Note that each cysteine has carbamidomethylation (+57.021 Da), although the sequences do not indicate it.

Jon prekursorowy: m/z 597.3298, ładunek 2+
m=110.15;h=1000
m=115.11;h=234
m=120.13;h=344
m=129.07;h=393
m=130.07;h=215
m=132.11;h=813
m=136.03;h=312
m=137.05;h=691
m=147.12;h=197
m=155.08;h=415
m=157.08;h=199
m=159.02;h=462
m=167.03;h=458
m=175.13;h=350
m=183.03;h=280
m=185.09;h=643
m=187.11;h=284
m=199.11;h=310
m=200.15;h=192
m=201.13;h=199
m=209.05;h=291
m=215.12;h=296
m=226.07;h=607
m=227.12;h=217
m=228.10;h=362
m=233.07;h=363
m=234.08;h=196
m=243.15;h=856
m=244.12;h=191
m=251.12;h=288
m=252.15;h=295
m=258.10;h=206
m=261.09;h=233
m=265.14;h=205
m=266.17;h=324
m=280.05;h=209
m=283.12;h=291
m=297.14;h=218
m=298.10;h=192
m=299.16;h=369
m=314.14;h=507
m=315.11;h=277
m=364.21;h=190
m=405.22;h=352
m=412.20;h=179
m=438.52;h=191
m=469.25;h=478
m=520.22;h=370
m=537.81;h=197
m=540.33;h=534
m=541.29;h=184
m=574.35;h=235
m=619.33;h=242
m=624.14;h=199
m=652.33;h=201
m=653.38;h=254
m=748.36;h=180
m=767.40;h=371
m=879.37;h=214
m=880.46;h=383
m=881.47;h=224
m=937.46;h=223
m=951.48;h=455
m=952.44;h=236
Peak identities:
  243.15 b2
  137.05 y1-H2O
  226.07 b2-NH3
  540.33 y4
  314.14 b3
  469.25 y3
  159.02 Imm-W
  951.48 y8
  155.08 y1
  880.46 y7
  767.40 y6
  215.12 a2
  283.12 y2
  653.38 y5
  952.44 y8 13C
  881.47 y7 13C
  297.14 b3-NH3
  265.14 y2-H2O
What it could be: {"NQALNIAWQK(+8)": "high"}
Modifications: a heavy SILAC label on K10
Formula: C47[13C]6H84N14[15N]2O15
Theoretical neutral mass: 1192.6444 Da
Cleavages seen: 8 of 9
Protein's organism: Homo sapiens
Measured neutral mass: 1192.645 Da

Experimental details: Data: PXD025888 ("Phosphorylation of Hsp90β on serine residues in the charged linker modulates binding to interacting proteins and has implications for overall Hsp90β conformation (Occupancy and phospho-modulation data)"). Sample origin: Homo sapiens. The peptides were measured on Orbitrap Fusion. Fragments were measured at unit resolution, so match them within 0.5 m/z.